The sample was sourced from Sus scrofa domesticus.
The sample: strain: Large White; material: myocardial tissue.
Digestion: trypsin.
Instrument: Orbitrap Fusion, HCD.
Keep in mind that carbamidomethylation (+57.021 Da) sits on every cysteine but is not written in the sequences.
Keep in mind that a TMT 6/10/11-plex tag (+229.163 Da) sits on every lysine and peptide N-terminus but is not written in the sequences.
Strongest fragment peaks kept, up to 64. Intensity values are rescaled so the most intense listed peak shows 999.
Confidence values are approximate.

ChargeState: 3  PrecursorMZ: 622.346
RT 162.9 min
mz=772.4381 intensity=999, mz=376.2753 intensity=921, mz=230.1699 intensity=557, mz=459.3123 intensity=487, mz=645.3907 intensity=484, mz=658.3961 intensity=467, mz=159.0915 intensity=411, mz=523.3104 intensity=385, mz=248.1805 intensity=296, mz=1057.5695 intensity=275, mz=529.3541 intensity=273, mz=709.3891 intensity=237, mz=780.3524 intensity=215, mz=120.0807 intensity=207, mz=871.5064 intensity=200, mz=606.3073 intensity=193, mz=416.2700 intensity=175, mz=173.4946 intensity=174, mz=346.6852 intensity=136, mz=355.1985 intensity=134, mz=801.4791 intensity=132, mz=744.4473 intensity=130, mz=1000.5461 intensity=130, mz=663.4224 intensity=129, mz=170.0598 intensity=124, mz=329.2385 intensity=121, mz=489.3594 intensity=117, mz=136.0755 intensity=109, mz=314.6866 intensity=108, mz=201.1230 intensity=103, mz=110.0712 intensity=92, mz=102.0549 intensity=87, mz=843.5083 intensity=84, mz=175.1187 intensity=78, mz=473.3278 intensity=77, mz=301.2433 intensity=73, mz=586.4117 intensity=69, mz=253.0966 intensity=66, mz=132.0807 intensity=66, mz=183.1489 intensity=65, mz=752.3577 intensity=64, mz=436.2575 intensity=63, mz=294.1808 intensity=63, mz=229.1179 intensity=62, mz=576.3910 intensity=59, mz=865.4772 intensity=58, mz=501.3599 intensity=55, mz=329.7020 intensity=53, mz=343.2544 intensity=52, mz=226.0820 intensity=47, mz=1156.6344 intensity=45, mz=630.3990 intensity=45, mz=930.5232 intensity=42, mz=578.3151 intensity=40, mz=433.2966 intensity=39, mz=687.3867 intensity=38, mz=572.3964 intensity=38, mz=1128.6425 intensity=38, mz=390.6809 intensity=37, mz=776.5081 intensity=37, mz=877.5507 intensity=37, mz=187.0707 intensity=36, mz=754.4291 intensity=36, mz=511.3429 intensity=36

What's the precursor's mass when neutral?
1864.016 Da = 3 × (m/z − 1.00728).

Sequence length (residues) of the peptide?
A total of 12 residues.

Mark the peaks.
* 376.2753 = y1
* 523.3104 = y2
* 709.3891 = y3
* 355.1985 = y3++
* 865.4772 = y5
* 329.2385 = b1
* 416.2700 = b2
* 529.3541 = b3
* 658.3961 = b4
* 772.4381 = b5
* 871.5064 = b6
* 1000.5461 = b7
* 1057.5695 = b8
* 1156.6344 = b9
* 459.3123 = y2-CH4SO
* 645.3907 = y3-CH4SO
* 346.6852 = y3-NH3++
* 801.4791 = y5-CH4SO
* 930.5232 = y6-CH4SO
* 511.3429 = b3-H2O
* 754.4291 = b5-H2O
* 301.2433 = a1
* 501.3599 = a3
* 630.3990 = a4
* 744.4473 = a5
* 843.5083 = a6
* 1128.6425 = a9
* 187.0707 = int EG
* 201.1230 = int SL
* 229.1179 = int VE
* 102.0549 = E immonium
* 159.0915 = W immonium
* 230.1699 = intact tag

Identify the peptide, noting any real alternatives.
1. VSLENVEGVWM[Oxidation]K - 99%

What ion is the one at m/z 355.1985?
Ion: y3++. m/z: 355.1985. Corresponds to the last 3 residues (WMK), charge 2+.

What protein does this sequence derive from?
Titin (A0A8D0P1X1), residues 2329 to 2340 (shared; other genes: 31).